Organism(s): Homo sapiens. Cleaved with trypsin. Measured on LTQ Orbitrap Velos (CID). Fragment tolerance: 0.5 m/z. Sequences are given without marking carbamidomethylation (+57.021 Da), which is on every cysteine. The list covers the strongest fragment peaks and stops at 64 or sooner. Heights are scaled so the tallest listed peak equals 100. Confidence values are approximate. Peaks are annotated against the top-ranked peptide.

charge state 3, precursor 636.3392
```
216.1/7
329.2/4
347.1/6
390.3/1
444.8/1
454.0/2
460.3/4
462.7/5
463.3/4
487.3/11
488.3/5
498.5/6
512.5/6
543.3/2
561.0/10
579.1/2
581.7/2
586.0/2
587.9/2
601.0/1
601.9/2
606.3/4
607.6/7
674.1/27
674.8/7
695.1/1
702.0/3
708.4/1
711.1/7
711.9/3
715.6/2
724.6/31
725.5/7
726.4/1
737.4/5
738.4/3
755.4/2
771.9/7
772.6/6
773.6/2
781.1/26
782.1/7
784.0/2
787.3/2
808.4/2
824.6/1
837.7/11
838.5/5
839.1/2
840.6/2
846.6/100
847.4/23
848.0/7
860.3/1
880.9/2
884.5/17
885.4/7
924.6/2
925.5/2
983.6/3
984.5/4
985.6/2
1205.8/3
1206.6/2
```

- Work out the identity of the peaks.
  216.1 -> b2, 329.2 -> b3-18, 347.1 -> b3, 460.3 -> b4, 462.7 -> b8^2, 487.3 -> y4, 543.3 -> b5-18, 561.0 -> y9^2, 606.3 -> y5-18, 674.1 -> y11^2, 724.6 -> y12^2, 737.4 -> y6, 738.4 -> y6 iso1, 781.1 -> y13^2, 837.7 -> y14-18^2, 846.6 -> y14^2, 880.9 -> b15^2, 884.5 -> y7, 885.4 -> y7 iso1, 983.6 -> y8

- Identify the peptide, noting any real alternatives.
  SKMLTPEHVFIHPGWK
Estimated confidence: almost certain, 99%

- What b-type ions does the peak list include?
  b2, b3, b4, b8 and b15.

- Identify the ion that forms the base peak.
  It is y14^2 at m/z 846.6: the last 14 residues (MLTPEHVFIHPGWK), charge 2+.

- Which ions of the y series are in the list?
  y4, y6, y7, y8, y9, y11, y12, y13 and y14.